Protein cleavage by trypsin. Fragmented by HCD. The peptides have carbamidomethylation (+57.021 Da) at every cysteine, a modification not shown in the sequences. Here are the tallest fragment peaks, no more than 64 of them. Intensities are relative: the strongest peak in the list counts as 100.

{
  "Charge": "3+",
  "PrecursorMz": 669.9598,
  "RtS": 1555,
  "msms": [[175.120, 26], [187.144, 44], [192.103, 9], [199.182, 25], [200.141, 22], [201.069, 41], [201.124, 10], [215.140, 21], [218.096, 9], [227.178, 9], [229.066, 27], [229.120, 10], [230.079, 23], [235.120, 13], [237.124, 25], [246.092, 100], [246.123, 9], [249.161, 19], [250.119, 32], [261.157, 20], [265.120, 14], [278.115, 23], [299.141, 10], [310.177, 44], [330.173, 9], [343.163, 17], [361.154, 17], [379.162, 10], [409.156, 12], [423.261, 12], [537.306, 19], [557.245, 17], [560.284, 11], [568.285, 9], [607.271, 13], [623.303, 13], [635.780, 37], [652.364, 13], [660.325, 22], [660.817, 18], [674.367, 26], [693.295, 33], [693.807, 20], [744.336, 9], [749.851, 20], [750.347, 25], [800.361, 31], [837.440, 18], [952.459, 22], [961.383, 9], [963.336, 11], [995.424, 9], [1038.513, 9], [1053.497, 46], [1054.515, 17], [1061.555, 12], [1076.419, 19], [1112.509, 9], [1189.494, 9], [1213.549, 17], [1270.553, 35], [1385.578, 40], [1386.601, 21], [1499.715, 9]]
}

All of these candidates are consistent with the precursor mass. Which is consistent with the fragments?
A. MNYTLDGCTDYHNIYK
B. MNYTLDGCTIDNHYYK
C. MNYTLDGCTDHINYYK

(A)

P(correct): 99%
Interpreted peaks: 187.144 -> internal-TL-CO, 201.124 -> internal-LD-CO, 215.140 -> internal-TL, 218.096 -> a2, 229.066 -> b2-NH3, 229.120 -> internal-LD, 237.124 -> internal-YT-CO, 246.092 -> b2, 250.119 -> internal-NY-CO, 265.120 -> internal-YT, 278.115 -> internal-NY, 310.177 -> y2, 361.154 -> internal-NYT-H2O, 379.162 -> internal-NYT, 409.156 -> b3, 423.261 -> y3, 537.306 -> y4, 607.271 -> y9^2+, 635.780 -> y10^2+, 674.367 -> y5, 693.295 -> y11^2+, 800.361 -> y13^2+, 837.440 -> y6, 952.459 -> y7, 1053.497 -> y8, 1213.549 -> y9, 1270.553 -> y10, 1385.578 -> y11